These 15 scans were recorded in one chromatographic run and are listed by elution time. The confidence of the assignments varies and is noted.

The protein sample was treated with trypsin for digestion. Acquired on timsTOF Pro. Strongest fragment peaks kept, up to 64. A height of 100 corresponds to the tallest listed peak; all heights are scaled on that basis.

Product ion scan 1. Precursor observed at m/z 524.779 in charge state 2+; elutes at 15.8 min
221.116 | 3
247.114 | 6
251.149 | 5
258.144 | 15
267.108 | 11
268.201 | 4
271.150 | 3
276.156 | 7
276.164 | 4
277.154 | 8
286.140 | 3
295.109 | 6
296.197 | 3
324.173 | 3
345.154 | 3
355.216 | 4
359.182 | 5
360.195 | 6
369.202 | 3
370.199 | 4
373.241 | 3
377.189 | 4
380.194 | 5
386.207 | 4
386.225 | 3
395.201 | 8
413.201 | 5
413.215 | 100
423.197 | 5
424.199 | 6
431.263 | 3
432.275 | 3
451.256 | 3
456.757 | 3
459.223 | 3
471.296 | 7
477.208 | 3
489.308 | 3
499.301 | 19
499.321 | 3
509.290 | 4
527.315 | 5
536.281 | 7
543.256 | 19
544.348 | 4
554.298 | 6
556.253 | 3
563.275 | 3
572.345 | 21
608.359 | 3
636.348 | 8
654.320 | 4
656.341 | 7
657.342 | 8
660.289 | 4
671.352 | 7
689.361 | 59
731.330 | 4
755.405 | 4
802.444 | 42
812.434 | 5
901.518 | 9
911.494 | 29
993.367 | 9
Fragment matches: 276.156: y2 +EK, 413.215: y3 +H, 689.361: y5 +YI, 802.444: y6 +I, 901.518: y7 +V, 451.256: y7++, 247.114: b2 +M(+15.99)V, 360.195: b3 +I, 636.348: b5 +YI, 258.144: y2-H2O, 395.201: y3-H2O, 671.352: y5-H2O, 296.197: b3-CH4SO, 572.345: b5-CH4SO, 755.405: b6-H2O, 251.149: int. IH, 267.108: int. HE, 277.154: int. IY, 380.194: int. IHE, 489.308: int. VIYI, 543.256: int. YIHE
Peptide candidates:
1. M(+15.99)VIYIHEK | 98%
Theoretical neutral mass: 1047.5423 Da
Explained intensity: 61%
Precursor neutral mass: 1047.543 Da

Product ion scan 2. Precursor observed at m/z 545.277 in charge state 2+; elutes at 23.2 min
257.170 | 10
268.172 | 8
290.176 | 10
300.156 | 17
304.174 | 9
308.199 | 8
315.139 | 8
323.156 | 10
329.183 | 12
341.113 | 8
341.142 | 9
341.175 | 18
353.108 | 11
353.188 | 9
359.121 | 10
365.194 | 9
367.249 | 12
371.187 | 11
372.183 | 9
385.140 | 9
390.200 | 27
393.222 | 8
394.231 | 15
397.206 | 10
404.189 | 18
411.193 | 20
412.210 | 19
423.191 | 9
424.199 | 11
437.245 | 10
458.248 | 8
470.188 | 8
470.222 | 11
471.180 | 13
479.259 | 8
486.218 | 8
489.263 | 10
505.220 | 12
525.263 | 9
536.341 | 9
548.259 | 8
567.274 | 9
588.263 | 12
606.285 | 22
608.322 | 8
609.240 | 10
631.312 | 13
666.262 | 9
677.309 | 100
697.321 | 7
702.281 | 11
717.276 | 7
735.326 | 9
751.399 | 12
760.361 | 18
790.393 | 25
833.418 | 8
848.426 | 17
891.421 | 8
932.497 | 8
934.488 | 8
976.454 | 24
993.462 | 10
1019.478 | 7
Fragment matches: 390.200: y4, 505.220: y5 +D, 677.309: y7 +AT, 790.393: y8 +I, 976.454: y10 +DA, 300.156: b3 +IDA, 372.183: y4-H2O, 588.263: y6-H2O, 359.121: int. DDAG
Peptide candidates:
1. IDAIATDDAGK | 99%
Theoretical neutral mass: 1088.5350 Da
Explained intensity: 29%
Precursor neutral mass: 1088.539 Da

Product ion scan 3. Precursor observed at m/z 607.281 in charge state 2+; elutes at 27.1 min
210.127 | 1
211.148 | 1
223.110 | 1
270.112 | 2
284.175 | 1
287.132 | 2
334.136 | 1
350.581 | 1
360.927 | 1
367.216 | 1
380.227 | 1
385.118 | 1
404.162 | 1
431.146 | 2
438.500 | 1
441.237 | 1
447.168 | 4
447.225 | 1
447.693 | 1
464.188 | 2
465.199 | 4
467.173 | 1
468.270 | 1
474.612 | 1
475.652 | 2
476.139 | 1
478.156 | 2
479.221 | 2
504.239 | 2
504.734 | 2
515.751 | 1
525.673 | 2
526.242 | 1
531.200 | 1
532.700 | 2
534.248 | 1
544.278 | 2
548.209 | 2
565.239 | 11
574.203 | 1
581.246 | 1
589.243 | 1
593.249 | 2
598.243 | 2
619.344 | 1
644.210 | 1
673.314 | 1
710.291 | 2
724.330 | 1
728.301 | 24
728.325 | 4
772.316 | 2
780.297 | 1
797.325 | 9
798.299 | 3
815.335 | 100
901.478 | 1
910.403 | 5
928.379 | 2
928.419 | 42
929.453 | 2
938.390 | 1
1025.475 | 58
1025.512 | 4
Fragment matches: 464.188: y3 +C(+57.02)ER, 565.239: y4 +T, 728.301: y5 +Y, 815.335: y6 +S, 928.419: y7 +L, 1025.475: y8 +P, 910.403: b8, 287.132: y2-NH3, 447.168: y3-NH3, 548.209: y4-NH3, 710.291: y5-H2O, 797.325: y6-H2O, 798.299: y6-NH3, 504.239: y8-H2O++, 504.734: y8-NH3++
Peptide candidates:
1. STPLSYTC(+57.02)ER | 99%
Theoretical neutral mass: 1212.5445 Da
Explained intensity: 78%
Precursor neutral mass: 1212.547 Da

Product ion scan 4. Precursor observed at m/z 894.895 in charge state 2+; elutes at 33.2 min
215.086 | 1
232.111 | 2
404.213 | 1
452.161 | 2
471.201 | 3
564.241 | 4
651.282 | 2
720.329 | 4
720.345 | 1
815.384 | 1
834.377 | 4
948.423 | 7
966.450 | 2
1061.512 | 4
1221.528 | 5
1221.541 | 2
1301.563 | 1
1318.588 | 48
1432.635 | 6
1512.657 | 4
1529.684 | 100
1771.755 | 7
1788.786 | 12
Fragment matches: 404.213: y3 +EQK, 564.241: y4 +C(+57.02), 720.329: y6 +GV, 834.377: y7 +N, 948.423: y8 +N, 1061.512: y9 +L, 1221.541: y10 +C(+57.02), 1318.588: y11 +P, 1432.635: y12 +N, 1529.684: y13 +P, 471.201: b4, 1301.563: y11-NH3, 651.282: y11-NH3++, 1512.657: y13-NH3, 232.111: a2, 1788.786: precursor
Peptide candidates:
1. C(+57.02)VPNPC(+57.02)LNNGVC(+57.02)EQK | 99%
Theoretical neutral mass: 1787.7753 Da
Explained intensity: 91%
Precursor neutral mass: 1787.775 Da

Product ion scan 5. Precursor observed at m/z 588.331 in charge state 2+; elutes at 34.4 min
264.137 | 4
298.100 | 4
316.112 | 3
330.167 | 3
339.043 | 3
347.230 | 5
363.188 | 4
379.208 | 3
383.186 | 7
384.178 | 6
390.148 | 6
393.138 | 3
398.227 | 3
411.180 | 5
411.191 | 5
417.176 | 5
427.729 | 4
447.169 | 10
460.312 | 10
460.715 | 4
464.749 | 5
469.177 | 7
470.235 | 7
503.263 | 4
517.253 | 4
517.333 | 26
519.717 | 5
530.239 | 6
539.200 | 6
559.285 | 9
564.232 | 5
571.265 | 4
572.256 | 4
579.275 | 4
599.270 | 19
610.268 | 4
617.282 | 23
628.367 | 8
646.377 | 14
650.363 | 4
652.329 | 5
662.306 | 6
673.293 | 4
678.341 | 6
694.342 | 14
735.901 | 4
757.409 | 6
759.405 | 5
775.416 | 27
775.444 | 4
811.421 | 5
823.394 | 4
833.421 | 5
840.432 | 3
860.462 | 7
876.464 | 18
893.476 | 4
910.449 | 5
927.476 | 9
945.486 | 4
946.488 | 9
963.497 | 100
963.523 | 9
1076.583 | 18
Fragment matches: 347.230: y3 +VTK, 460.312: y4 +L, 517.333: y5 +G, 646.377: y6 +E, 775.416: y7 +E, 876.464: y8 +T, 963.497: y9 +S, 1076.583: y10 +L, 628.367: y6-H2O, 757.409: y7-H2O, 379.208: y7-H2O++, 945.486: y9-H2O, 811.421: b8-H2O, 316.112: int. EEG, 447.169: int. STEE
Peptide candidates:
1. VLSTEEGLVTK | 99%
Theoretical neutral mass: 1174.6445 Da
Explained intensity: 47%
Precursor neutral mass: 1174.647 Da

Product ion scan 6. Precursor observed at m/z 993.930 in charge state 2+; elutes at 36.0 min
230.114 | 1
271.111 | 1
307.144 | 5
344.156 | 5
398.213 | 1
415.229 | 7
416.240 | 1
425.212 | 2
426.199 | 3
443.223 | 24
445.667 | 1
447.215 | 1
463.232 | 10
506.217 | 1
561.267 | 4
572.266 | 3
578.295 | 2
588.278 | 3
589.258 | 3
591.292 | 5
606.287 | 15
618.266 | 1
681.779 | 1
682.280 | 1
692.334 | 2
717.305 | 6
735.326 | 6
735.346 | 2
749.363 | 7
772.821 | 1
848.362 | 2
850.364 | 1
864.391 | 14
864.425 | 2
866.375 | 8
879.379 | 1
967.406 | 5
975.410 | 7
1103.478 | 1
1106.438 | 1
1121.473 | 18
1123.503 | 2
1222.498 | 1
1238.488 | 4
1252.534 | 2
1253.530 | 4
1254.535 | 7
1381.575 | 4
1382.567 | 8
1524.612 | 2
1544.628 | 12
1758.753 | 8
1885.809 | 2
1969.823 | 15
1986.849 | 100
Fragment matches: 307.144: y2 +C(+57.02)K, 463.232: y4 +GV, 591.292: y5 +Q, 692.334: y6 +T, 749.363: y7 +G, 864.391: y8 +D, 1121.473: y10 +QE, 1252.534: y11 +M, 1381.575: y12 +E, 1544.628: y13 +Y, 772.821: y13++, 879.379: y15++ +NV, 1885.809: y16 +Q, 230.114: b2 +TQ, 344.156: b3 +N, 443.223: b4 +V, 606.287: b5 +Y, 735.326: b6 +E, 866.375: b7 +M, 1238.488: b10 +QED, 1524.612: b13 +GTQ, 975.410: y9-H2O, 1103.478: y10-H2O, 618.266: y11-NH3++, 682.280: y12-H2O++, 425.212: b4-H2O, 426.199: b4-NH3, 588.278: b5-H2O, 589.258: b5-NH3, 848.362: b7-H2O, 1106.438: b9-NH3, 415.229: a4, 578.295: a5, 1986.849: precursor
Peptide candidates:
1. TQNVYEMQEDGTQGVC(+57.02)K | 99%
Theoretical neutral mass: 1985.8459 Da
Explained intensity: 79%
Precursor neutral mass: 1985.845 Da

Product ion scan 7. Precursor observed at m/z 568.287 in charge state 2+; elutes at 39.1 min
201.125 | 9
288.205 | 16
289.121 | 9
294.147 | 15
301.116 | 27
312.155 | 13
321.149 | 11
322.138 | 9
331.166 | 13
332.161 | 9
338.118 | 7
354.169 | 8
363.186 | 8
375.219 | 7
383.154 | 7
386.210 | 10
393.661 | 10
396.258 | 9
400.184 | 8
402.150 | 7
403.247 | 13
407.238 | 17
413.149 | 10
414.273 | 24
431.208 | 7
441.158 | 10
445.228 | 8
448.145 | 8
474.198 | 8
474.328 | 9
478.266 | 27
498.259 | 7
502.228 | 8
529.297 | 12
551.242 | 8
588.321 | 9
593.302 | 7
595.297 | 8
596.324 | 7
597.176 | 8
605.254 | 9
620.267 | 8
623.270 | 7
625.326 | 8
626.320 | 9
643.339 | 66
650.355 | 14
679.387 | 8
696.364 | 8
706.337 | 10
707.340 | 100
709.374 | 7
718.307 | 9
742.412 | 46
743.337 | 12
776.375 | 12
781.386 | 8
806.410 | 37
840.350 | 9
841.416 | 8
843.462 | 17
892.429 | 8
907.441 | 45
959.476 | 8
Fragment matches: 294.147: y2 +M(+15.99)K, 407.238: y3 +I, 478.266: y4 +A, 593.302: y5 +D, 707.340: y6 +N, 354.169: y6++, 806.410: y7 +V, 907.441: y8 +T, 414.273: y4-CH4SO, 529.297: y5-CH4SO, 643.339: y6-CH4SO, 742.412: y7-CH4SO, 843.462: y8-CH4SO, 445.228: y8-H2O++, 312.155: b3-H2O, 201.125: a2, 301.116: int. NDA, 332.161: int. AIM(+15.99), 400.184: int. VNDA
Peptide candidates:
1. DLTVNDAIM(+15.99)K | 99%
Theoretical neutral mass: 1134.5591 Da
Explained intensity: 55%
Precursor neutral mass: 1134.559 Da

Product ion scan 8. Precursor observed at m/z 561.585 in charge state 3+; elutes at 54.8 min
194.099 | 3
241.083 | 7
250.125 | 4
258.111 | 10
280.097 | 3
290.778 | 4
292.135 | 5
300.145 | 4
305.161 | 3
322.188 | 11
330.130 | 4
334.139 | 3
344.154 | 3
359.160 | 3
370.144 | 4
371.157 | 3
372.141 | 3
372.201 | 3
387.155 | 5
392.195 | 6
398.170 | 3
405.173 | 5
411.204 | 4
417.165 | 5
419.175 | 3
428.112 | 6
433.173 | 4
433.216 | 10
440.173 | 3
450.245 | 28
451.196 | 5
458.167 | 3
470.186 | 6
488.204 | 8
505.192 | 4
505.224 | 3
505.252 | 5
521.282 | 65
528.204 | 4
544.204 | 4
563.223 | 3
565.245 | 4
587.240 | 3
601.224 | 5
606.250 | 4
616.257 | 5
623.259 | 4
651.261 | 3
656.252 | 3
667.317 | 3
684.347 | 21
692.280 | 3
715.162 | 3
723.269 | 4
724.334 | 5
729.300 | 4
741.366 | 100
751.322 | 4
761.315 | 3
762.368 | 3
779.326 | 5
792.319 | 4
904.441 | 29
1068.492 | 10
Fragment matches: 322.188: y2 +FR, 450.245: y4 +GA, 521.282: y5 +A, 684.347: y6 +Y, 741.366: y7 +G, 904.441: y8 +Y, 359.160: b4, 488.204: b5 +E, 616.257: b6 +Q, 779.326: b7 +Y, 305.161: y2-NH3, 433.216: y4-NH3, 667.317: y6-NH3, 724.334: y7-NH3, 470.186: b5-H2O, 761.315: b7-H2O, 751.322: a7, 258.111: int. EQ, 330.130: int. AEE, 387.155: int. EEQ, 417.165: int. SAEE
Peptide candidates:
1. ASAEEQYYGYAGAFR | 99%
Theoretical neutral mass: 1681.7372 Da
Explained intensity: 66%
Precursor neutral mass: 1681.733 Da

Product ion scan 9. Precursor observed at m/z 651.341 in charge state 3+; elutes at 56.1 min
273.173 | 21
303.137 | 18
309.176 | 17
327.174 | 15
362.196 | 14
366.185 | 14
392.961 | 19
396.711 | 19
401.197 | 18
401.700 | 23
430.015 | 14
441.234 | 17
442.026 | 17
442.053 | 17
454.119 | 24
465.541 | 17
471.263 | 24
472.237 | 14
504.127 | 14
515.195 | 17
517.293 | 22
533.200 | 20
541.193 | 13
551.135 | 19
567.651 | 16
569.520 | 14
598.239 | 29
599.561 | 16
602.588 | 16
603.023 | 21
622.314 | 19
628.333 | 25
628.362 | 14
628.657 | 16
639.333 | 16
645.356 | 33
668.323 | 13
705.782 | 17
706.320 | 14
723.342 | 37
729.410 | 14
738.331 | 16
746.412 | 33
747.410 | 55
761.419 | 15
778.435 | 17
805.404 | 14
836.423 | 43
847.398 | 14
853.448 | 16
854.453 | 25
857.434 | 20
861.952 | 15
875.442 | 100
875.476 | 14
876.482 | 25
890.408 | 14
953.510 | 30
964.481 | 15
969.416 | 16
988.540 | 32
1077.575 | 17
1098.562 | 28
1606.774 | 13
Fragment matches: 517.293: y5, 645.356: y6 +Q, 746.412: y7 +T, 875.442: y8 +E, 988.540: y9 +L, 861.952: y16++, 723.342: b7, 836.423: b8 +L, 964.481: b9 +Q, 1077.575: b10 +L, 628.333: y6-NH3, 857.434: y8-H2O, 1098.562: y10-H2O, 853.448: y16-NH3++, 706.320: b7-NH3, 472.237: int. QLET
Peptide candidates:
1. TQADHLGLQLETQAEGIK | 90%
Theoretical neutral mass: 1951.0011 Da
Explained intensity: 34%
Precursor neutral mass: 1951.001 Da

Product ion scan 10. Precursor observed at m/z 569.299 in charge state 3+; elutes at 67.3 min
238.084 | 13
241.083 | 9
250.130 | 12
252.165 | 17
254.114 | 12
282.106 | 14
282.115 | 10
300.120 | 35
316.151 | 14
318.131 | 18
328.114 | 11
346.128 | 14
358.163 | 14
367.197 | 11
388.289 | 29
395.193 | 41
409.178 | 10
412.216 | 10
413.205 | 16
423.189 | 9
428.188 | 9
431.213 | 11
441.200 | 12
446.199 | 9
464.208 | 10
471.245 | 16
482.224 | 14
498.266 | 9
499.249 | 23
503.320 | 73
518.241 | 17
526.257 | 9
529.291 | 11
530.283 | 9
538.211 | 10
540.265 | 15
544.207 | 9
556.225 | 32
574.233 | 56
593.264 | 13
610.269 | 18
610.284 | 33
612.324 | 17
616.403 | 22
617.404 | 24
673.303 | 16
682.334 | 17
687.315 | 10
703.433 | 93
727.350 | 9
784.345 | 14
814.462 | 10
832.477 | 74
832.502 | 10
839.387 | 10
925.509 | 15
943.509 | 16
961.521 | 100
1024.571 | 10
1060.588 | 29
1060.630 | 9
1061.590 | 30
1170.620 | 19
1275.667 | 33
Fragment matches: 388.289: y3 +LKK, 503.320: y4 +D, 252.165: y4++, 616.403: y5 +L, 703.433: y6 +S, 832.477: y7 +E, 961.521: y8 +E, 1060.588: y9 +V, 1275.667: y11 +SQ, 318.131: b3 +DTT, 431.213: b4 +L, 518.241: b5 +S, 814.462: y7-H2O, 943.509: y8-H2O, 1170.620: y10-H2O, 300.120: b3-H2O, 413.205: b4-H2O, 727.350: b7-H2O, 316.151: int. SLD, 358.163: int. VEE, 1061.590: y9 isotope
Peptide candidates:
1. DTTLSQVEESLDLKK | 99%
Theoretical neutral mass: 1704.8782 Da
Explained intensity: 51%
Precursor neutral mass: 1704.875 Da

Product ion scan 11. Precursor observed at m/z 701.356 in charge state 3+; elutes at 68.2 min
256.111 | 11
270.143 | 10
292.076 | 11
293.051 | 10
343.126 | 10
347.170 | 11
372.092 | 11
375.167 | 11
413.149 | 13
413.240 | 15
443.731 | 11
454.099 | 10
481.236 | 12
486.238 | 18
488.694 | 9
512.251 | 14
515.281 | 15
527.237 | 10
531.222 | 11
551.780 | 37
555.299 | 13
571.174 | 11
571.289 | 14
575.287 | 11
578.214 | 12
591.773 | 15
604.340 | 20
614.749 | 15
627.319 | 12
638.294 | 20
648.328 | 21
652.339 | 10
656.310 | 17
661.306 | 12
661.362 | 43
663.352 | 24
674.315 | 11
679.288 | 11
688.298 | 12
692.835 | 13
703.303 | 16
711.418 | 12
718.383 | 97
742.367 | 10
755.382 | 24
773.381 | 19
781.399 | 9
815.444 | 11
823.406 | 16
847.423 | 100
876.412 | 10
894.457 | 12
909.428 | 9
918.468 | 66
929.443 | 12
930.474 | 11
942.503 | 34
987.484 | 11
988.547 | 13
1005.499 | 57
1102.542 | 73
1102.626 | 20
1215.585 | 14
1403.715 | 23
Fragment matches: 604.340: y5, 661.362: y6 +G, 718.383: y7 +G, 847.423: y8 +E, 918.468: y9 +A, 1005.499: y10 +S, 1102.542: y11 +P, 551.780: y11++, 486.238: b4, 674.315: b6 +ST, 773.381: b7 +V, 987.484: y10-H2O, 656.310: b6-H2O, 755.382: b7-H2O, 375.167: int. WST
Peptide candidates:
1. AEVWSTVLNPSAEGGTQTVR | 99%
Theoretical neutral mass: 2101.0440 Da
Explained intensity: 48%
Precursor neutral mass: 2101.046 Da

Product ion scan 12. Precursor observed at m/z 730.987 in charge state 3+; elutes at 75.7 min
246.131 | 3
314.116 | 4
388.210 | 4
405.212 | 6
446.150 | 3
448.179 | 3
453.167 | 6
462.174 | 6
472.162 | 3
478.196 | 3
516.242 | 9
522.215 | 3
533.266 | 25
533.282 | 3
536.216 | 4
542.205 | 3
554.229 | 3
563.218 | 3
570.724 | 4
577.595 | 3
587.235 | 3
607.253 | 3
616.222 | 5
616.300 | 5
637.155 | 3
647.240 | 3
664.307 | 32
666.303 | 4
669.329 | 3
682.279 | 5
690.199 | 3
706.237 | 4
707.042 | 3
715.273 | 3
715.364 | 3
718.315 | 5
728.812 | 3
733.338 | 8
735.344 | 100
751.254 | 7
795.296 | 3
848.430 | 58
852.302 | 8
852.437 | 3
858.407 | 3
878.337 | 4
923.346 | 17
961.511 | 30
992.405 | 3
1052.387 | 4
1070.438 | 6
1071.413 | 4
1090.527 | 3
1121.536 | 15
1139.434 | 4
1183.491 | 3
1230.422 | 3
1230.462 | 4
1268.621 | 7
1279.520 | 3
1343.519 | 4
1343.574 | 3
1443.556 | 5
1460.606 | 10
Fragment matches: 405.212: y3 +ETR, 533.266: y4 +Q, 664.307: y5 +M, 735.344: y6 +A, 848.430: y7 +I, 961.511: y8 +L, 1121.536: y9 +C(+57.02), 1268.621: y10 +F, 446.150: b5, 751.254: b8 +ASM(+15.99), 852.302: b9 +T, 923.346: b10 +A, 1343.519: b13 +FC(+57.02)L, 516.242: y4-NH3, 718.315: y6-NH3, 1052.387: b11-H2O, 1279.520: b13-CH4SO
Peptide candidates:
1. GADSDASM(+15.99)TAFC(+57.02)LIAMQETR | 99%
Theoretical neutral mass: 2189.9391 Da
Explained intensity: 65%
Precursor neutral mass: 2189.939 Da

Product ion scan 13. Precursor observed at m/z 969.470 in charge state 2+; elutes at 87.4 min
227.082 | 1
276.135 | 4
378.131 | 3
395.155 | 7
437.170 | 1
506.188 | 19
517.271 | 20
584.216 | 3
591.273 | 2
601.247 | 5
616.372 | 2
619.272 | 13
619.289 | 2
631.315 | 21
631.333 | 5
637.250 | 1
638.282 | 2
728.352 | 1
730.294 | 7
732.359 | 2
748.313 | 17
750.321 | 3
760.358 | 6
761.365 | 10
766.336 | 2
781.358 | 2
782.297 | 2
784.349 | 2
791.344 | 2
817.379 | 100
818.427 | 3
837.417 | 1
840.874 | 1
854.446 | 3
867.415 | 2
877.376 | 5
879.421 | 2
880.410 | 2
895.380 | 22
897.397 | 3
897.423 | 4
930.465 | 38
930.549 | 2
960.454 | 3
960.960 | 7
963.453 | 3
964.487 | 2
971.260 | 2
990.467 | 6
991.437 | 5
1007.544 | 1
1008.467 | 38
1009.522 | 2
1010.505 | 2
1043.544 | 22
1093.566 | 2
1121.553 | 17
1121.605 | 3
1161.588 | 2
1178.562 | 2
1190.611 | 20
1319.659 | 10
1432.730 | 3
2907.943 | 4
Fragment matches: 517.271: y5, 631.315: y6 +N, 760.358: y7 +E, 817.379: y8 +G, 930.465: y9 +I, 1043.544: y10 +L, 1190.611: y11 +F, 1319.659: y12 +E, 1432.730: y13 +L, 854.446: y15++ +FQ, 378.131: b3 +DDF, 506.188: b4 +Q, 619.272: b5 +L, 748.313: b6 +E, 895.380: b7 +F, 1008.467: b8 +L, 1121.553: b9 +I, 1178.562: b10 +G, 730.294: b6-H2O, 877.376: b7-H2O, 990.467: b8-H2O, 991.437: b8-NH3, 591.273: a5, 960.454: precursor-H2O++, 960.960: precursor-NH3++, 276.135: int. FQ
Peptide candidates:
1. DDFQLEFLIGENPSASR | 99%
Theoretical neutral mass: 1936.9167 Da
Explained intensity: 81%
Precursor neutral mass: 1936.925 Da

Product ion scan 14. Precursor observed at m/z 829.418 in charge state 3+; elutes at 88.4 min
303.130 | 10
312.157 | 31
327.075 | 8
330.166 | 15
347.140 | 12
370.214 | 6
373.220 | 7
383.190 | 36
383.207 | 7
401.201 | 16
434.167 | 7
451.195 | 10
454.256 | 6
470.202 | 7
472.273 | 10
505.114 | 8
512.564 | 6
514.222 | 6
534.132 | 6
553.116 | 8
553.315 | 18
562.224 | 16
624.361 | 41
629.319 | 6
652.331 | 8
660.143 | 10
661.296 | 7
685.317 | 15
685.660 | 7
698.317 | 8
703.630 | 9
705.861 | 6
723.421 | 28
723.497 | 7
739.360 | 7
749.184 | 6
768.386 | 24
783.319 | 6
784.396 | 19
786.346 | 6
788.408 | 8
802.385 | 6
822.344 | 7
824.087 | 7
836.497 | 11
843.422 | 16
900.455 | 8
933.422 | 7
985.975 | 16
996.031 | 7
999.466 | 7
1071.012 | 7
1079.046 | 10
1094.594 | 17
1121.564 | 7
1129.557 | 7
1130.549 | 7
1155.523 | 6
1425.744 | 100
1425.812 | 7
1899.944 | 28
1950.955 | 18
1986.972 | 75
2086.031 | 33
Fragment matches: 553.315: y4, 624.361: y5 +A, 723.421: y6 +V, 836.497: y7 +I, 1094.594: y9 +EE, 1425.744: y12 +PYA, 1899.944: y16, 1986.972: y17 +S, 2086.031: y18 +V, 1079.046: y19++ +A, 1129.557: y20++ +T, 330.166: b3 +DLT, 401.201: b4 +A, 802.385: b8, 933.422: b9 +M, 312.157: b3-H2O, 383.190: b4-H2O, 784.396: b8-H2O, 303.130: int. STN, 347.140: int. TNM, 434.167: int. STNM
Peptide candidates:
1. DLTAVSTNMQPYAEEIVAHLQR | 99%
Theoretical neutral mass: 2485.2271 Da
Explained intensity: 58%
Precursor neutral mass: 2485.232 Da

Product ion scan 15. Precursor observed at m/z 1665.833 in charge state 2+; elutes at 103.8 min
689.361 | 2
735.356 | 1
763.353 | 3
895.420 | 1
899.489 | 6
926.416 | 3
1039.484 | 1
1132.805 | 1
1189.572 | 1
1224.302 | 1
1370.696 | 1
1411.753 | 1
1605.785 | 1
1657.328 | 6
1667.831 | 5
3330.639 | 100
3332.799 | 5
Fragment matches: 689.361: y7, 899.489: y9 +PL, 763.353: b6, 926.416: b7 +Y, 1370.696: b11, 735.356: a6, 1657.328: precursor-NH3++, 3330.639: precursor
Peptide candidates:
1. EEYLDIYIFAIGAEVFDSDLQPLATGIGDR | 60%
Precursor neutral mass: 3329.651 Da